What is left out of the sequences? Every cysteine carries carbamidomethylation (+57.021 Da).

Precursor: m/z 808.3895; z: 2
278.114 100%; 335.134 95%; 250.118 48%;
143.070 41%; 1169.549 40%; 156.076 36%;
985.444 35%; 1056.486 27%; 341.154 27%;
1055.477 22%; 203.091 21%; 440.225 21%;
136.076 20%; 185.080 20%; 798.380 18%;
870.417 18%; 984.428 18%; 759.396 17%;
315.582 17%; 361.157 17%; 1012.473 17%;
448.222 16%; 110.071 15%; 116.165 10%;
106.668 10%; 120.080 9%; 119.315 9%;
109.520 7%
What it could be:
#1 NYGILADATEQVGQH | near certain
PTMs: none
Monoisotopic mass: 1614.7638 Da
Precursor mass error: +0.4 ppm
Share of listed intensity explained: 62%
Bonds covered: 9 of 14
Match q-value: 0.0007
Protein: Apoptosis inhibitor 5 (API5, Q9BZZ5)
Location: 10-24
Organism: Homo sapiens
Precursor neutral mass: 1614.764 Da
Interpreted peaks: 110.071 imm(H) | 136.076 imm(Y) | 156.076 y1+ | 250.118 a2+ | 278.114 b2+ | 335.134 b3+ | 341.154 y3+ | 440.225 y4+ | 448.222 b4+ | 798.380 y7+ | 984.428 y9+ | 1055.477 y10+ | 1056.486 y10+ iso1

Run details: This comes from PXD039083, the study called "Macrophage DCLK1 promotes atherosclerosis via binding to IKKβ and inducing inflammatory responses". The origin of the sample is Homo sapiens. Sample details: strain: HEK293T; material: cell lysate immunoprecipitate; genotype: Flag-DCLK1 overexpression; extract: co-immunoprecipitation. The proteins underwent trypsin digestion. Instrument used: Q Exactive Plus. Fragmentation used: HCD.